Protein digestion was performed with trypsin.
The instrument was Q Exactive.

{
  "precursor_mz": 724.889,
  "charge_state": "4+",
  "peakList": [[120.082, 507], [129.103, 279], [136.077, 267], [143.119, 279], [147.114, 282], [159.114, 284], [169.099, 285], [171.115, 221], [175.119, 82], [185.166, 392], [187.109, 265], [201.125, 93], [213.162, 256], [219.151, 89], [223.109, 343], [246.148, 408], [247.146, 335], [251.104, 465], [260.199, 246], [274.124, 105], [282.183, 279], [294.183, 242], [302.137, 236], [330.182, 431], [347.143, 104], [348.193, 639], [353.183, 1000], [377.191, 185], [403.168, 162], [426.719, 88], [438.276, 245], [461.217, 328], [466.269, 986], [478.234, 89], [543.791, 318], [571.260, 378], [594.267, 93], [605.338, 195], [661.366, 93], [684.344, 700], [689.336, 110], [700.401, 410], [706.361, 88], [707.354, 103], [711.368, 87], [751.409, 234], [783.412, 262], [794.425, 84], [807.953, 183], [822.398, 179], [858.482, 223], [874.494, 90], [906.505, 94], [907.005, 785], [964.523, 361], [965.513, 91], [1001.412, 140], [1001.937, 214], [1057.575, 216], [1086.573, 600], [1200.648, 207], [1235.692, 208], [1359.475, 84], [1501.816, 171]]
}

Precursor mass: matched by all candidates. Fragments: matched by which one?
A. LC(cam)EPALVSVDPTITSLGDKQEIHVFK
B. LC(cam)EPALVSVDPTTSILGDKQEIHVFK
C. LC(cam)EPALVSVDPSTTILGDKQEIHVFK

A, peptide LC(cam)EPALVSVDPTITSLGDKQEIHVFK. Ion matches (b and y): 15 for A, 13 for B and 12 for C.

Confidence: 99%
Peak labels: {"907.005": "y16^2", "684.344": "b6", "120.082": "immonium F", "571.260": "b5", "964.523": "y17^2", "147.114": "y1", "282.183": "int PAL", "129.103": "y1-H2O", "783.412": "b7", "294.183": "y2", "302.137": "int SVD", "751.409": "y13^2", "858.482": "y15^2", "1057.575": "y19^2", "1200.648": "y10", "807.953": "y14^2", "1501.816": "y13", "403.168": "b3", "274.124": "b2"}